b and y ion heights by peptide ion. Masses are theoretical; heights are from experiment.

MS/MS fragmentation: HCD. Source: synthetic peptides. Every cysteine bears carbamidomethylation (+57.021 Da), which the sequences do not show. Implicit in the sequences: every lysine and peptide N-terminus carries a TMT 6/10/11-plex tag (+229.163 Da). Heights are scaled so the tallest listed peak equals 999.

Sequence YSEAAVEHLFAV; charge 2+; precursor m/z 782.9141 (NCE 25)
| 558.780 | 739 | (b8²⁺)
| 586.335 | 43 | (y5)
| 615.322 | 999 | (b9²⁺)
| 688.856 | 912 | (b10²⁺)
| 715.377 | 22 | (y6)
| 724.375 | 869 | (b11²⁺)
| 751.382 | 22 | (b5)
| 850.451 | 65 | (b6)
| 979.493 | 130 | (b7)
| 1116.552 | 22 | (b8)

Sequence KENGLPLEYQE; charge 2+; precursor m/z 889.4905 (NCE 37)
| 148.060 | 20 | (y1)
| 276.119 | 60 | (y2)
| 439.182 | 20 | (y3)
| 500.813 | 999 | (b5²⁺)
| 549.340 | 320 | (b6²⁺)
| 587.428 | 130 | (b1)
| 605.882 | 350 | (b7²⁺)
| 670.403 | 400 | (b8²⁺)
| 716.471 | 70 | (b2)
| 751.935 | 40 | (b9²⁺)
| 778.362 | 30 | (y6)
| 815.964 | 10 | (b10²⁺)
| 830.514 | 130 | (b3)
| 887.535 | 330 | (b4)
| 1000.619 | 340 | (b5)
| 1097.672 | 20 | (b6)
| 1210.756 | 40 | (b7)
| 1339.799 | 50 | (b8)

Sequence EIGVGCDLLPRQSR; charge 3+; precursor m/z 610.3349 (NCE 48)
| 175.119 | 370 | (y1)
| 262.151 | 110 | (y2)
| 322.185 | 170 | (y5²⁺)
| 359.213 | 859 | (b1)
| 378.727 | 60 | (y6²⁺)
| 390.210 | 170 | (y3)
| 435.269 | 260 | (y7²⁺)
| 472.297 | 320 | (b2)
| 529.318 | 999 | (b3)
| 628.387 | 290 | (b4)
| 643.363 | 70 | (y5)
| 685.408 | 200 | (b5)
| 845.439 | 30 | (b6)
| 869.532 | 20 | (y7)
| 960.466 | 230 | (b7)
| 1144.589 | 10 | (y9)
| 1201.611 | 20 | (y10)

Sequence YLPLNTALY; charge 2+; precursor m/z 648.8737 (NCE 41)
| 182.081 | 60 | (y1)
| 295.165 | 40 | (y2)
| 393.234 | 260 | (b1)
| 506.318 | 999 | (b2)
| 603.370 | 70 | (b3)
| 716.454 | 599 | (b4)
| 830.497 | 280 | (b5)
| 931.545 | 60 | (b6)
| 1002.582 | 20 | (b7)

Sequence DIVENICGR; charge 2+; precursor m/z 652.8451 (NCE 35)
| 175.119 | 330 | (y1)
| 232.140 | 170 | (y2)
| 345.197 | 999 | (b1)
| 392.171 | 130 | (y3)
| 458.281 | 500 | (b2)
| 505.255 | 100 | (y4)
| 557.350 | 460 | (b3)
| 619.298 | 420 | (y5)
| 686.392 | 559 | (b4)
| 748.341 | 190 | (y6)
| 800.435 | 719 | (b5)
| 847.409 | 230 | (y7)
| 913.519 | 180 | (b6)
| 960.493 | 400 | (y8)
| 1073.550 | 40 | (b7)
| 1130.571 | 50 | (b8)

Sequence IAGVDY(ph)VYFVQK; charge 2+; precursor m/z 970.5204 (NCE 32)
| 343.254 | 999 | (b1)
| 376.276 | 759 | (y1)
| 414.291 | 669 | (b2)
| 471.313 | 390 | (b3)
| 504.334 | 859 | (y2)
| 570.381 | 420 | (b4)
| 603.403 | 480 | (y3)
| 685.408 | 789 | (b5)
| 750.471 | 390 | (y4)
| 799.397 | 10 | (y11²⁺)
| 913.534 | 390 | (y5)
| 928.438 | 240 | (b6)
| 1012.603 | 120 | (y6)
| 1027.506 | 290 | (b7)
| 1190.570 | 220 | (b8)
| 1255.633 | 240 | (y7)
| 1337.638 | 190 | (b9)
| 1370.660 | 140 | (y8)
| 1436.706 | 150 | (b10)
| 1469.728 | 40 | (y9)
| 1526.749 | 170 | (y10)
| 1564.765 | 90 | (b11)
| 1597.786 | 260 | (y11)

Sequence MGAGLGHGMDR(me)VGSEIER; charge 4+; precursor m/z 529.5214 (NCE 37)
| 175.119 | 240 | (y1)
| 361.211 | 50 | (b1)
| 417.246 | 70 | (y3)
| 418.232 | 80 | (b2)
| 427.231 | 70 | (b7²⁺)
| 455.742 | 30 | (b8²⁺)
| 467.230 | 300 | (y12³⁺)
| 480.267 | 150 | (y8²⁺)
| 486.237 | 120 | (y13³⁺)
| 489.269 | 160 | (b3)
| 537.781 | 40 | (y9²⁺)
| 546.291 | 689 | (b4)
| 566.947 | 50 | (b15³⁺)
| 578.776 | 50 | (b10²⁺)
| 603.301 | 110 | (y10²⁺)
| 631.812 | 999 | (y11²⁺)
| 633.320 | 90 | (y5)
| 659.375 | 200 | (b5)
| 690.342 | 110 | (y6)
| 700.341 | 170 | (y12²⁺)
| 716.396 | 410 | (b6)
| 728.852 | 240 | (y13²⁺)
| 785.395 | 40 | (y14²⁺)
| 789.410 | 70 | (y7)
| 849.916 | 30 | (b15²⁺)
| 877.934 | 30 | (y17²⁺)

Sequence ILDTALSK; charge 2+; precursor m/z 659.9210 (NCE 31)
| 343.254 | 619 | (b1)
| 376.276 | 200 | (y1)
| 456.338 | 290 | (b2)
| 463.308 | 320 | (y2)
| 571.365 | 999 | (b3)
| 576.392 | 220 | (y3)
| 647.429 | 230 | (y4)
| 672.413 | 150 | (b4)
| 743.450 | 190 | (b5)
| 748.477 | 819 | (y5)
| 856.534 | 170 | (b6)
| 863.504 | 290 | (y6)
| 943.566 | 70 | (b7)
| 976.588 | 500 | (y7)